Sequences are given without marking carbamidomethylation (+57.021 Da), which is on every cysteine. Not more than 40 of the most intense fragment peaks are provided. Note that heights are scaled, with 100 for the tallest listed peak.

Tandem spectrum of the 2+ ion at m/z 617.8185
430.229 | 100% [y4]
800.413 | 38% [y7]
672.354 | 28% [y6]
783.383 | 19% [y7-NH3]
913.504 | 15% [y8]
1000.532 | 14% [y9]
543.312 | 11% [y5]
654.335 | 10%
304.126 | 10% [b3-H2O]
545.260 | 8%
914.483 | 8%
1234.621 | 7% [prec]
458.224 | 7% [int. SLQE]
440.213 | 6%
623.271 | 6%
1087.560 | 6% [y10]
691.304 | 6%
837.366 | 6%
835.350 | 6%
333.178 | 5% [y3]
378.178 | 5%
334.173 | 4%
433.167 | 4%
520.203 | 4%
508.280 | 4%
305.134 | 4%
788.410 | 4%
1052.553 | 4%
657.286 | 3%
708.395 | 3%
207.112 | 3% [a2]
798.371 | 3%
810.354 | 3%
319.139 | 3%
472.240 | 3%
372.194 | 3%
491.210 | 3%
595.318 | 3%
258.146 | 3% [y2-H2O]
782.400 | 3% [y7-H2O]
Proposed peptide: FSSLQELPGEK (0.99)
Elemental formula: C55H87N13O19
Theoretical neutral mass: 1233.6241 Da
Precursor mass error: -1.4 ppm
Bond coverage: 8 of 10
Residues the ladder does not order: G9-K11

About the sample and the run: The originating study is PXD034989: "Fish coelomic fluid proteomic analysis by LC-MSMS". The protease here was trypsin. Data acquired on timsTOF Pro.